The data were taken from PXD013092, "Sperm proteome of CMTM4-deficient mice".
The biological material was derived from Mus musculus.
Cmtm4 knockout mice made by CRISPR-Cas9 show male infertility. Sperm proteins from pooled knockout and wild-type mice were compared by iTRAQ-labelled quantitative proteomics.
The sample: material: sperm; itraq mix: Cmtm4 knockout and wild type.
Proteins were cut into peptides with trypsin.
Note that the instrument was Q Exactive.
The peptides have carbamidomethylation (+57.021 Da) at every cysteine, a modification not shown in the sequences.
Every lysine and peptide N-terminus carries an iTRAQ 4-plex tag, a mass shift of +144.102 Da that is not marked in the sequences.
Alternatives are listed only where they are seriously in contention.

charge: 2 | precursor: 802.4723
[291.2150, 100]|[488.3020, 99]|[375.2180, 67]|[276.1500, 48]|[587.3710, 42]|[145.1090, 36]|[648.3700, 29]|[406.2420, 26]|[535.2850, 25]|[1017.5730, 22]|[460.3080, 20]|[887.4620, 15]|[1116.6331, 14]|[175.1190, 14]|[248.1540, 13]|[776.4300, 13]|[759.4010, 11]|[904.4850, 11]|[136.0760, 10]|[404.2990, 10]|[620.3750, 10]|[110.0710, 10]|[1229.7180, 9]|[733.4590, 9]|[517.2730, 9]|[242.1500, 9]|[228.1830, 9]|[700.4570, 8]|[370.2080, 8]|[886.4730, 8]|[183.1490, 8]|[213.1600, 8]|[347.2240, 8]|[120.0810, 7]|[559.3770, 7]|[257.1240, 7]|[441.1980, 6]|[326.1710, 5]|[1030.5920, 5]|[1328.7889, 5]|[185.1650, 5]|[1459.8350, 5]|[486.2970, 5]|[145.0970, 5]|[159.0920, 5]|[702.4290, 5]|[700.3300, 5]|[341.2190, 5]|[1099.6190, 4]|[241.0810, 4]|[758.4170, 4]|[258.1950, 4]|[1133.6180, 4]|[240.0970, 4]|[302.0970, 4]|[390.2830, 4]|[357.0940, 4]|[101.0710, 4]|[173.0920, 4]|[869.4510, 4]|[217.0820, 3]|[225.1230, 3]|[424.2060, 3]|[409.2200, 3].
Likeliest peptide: MVLVLQQLEDK - 99%
Precursor mass error: +2.6 ppm; Backbone bonds with an ion: 10 of 10; Protein: Glutathione S-transferase theta-2 (Gstt2, Q61133); Species: Mus musculus; Neutral mass: 1602.930 Da; Order not shown by the fragments: none
Matched peaks:
[291.2150, 100] (y1)|[488.3020, 99] (b3)|[375.2180, 67] (b2)|[276.1500, 48] (b1)|[587.3710, 42] (b4)|[145.1090, 36] (intact tag)|[648.3700, 29] (y4)|[406.2420, 26] (y2)|[535.2850, 25] (y3)|[1017.5730, 22] (y7)|[460.3080, 20] (a3)|[887.4620, 15] (y6-NH3)|[1116.6331, 14] (y8)|[175.1190, 14] (unassigned)|[248.1540, 13] (a1)|[776.4300, 13] (y5)|[759.4010, 11] (y5-NH3)|[904.4850, 11] (y6)|[136.0760, 10] (unassigned)|[404.2990, 10] (unassigned)|[620.3750, 10] (unassigned)|[110.0710, 10] (unassigned)|[1229.7180, 9] (y9)|[733.4590, 9] (unassigned)|[517.2730, 9] (y3-H2O)|[242.1500, 9] (internal LQ)|[228.1830, 9] (unassigned)|[700.4570, 8] (b5)|[370.2080, 8] (internal LQQ)|[886.4730, 8] (y6-H2O)|[183.1490, 8] (unassigned)|[213.1600, 8] (internal VL)|[347.2240, 8] (a2)|[120.0810, 7] (unassigned)|[559.3770, 7] (a4)|[257.1240, 7] (internal QQ)|[441.1980, 6] (unassigned)|[326.1710, 5] (unassigned)|[1030.5920, 5] (unassigned)|[1328.7889, 5] (y10)|[185.1650, 5] (internal VL-CO)|[1459.8350, 5] (unassigned)|[486.2970, 5] (unassigned)|[145.0970, 5] (unassigned)|[159.0920, 5] (unassigned)|[702.4290, 5] (unassigned)|[700.3300, 5] (unassigned)|[341.2190, 5] (internal VLQ)|[1099.6190, 4] (y8-NH3)|[241.0810, 4] (unassigned)|[758.4170, 4] (y5-H2O)|[258.1950, 4] (unassigned)|[1133.6180, 4] (unassigned)|[240.0970, 4] (unassigned)|[302.0970, 4] (unassigned)|[390.2830, 4] (unassigned)|[357.0940, 4] (unassigned)|[101.0710, 4] (imm. Q)|[173.0920, 4] (unassigned)|[869.4510, 4] (unassigned)|[217.0820, 3] (unassigned)|[225.1230, 3] (unassigned)|[424.2060, 3] (unassigned)|[409.2200, 3] (unassigned).